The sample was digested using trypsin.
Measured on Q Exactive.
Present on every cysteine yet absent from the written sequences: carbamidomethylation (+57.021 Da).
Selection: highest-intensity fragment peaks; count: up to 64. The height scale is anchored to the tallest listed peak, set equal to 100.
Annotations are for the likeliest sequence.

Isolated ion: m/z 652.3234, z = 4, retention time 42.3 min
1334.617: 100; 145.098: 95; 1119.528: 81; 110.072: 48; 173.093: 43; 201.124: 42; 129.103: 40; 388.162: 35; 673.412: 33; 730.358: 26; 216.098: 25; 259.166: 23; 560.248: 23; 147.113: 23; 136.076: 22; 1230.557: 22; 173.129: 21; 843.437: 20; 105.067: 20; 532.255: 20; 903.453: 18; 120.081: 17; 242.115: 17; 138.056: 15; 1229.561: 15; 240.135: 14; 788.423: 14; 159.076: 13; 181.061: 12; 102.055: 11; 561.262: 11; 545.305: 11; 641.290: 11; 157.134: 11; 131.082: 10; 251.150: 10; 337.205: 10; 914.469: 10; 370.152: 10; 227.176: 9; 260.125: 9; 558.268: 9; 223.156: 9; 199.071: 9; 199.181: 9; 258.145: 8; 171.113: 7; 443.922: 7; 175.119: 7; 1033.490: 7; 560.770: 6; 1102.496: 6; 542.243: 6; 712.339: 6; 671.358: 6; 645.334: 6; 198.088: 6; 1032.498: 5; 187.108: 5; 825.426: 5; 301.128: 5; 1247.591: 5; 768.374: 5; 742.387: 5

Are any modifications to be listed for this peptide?
No modification to report.

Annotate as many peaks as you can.
  147.11 y1
  337.21 y6++
  788.42 y7
  903.45 y8
  1032.50 y9
  1119.53 y10
  1247.59 y11
  1334.62 y12
  173.09 b2
  260.13 b3
  560.25 b5
  730.36 b7
  843.44 b8
  914.47 b9
  129.10 y1-H2O
  258.15 y2-H2O
  1102.50 y10-NH3
  1230.56 y11-NH3
  242.12 b3-H2O
  542.24 b5-H2O
  712.34 b7-H2O
  825.43 b8-H2O
  145.10 a2
  532.26 a5
  131.08 internal AS-CO
  159.08 internal AS
  171.11 internal IG
  173.13 internal TV-CO
  187.11 internal VS
  198.09 internal SQ-H2O
  201.12 internal TV
  216.10 internal SQ
  223.16 internal HI-CO
  251.15 internal HI
  301.13 internal YH
  370.15 internal SYH-H2O
  388.16 internal SYH
  102.06 Imm-E
  110.07 Imm-H
  136.08 Imm-Y

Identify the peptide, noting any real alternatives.
TASYHIGIATGTVSQSEDDLRGAEK (0.99)

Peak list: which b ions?
b2, b3, b5, b7, b8 and b9.

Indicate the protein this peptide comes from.
DUF3798 domain-containing protein (HMPREF9195_00036, A0AA87NW78, Treponema medium), residues 43 to 67.

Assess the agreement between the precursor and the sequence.
The calculated value is m/z 652.3228, and the resulting error is +1.0 ppm.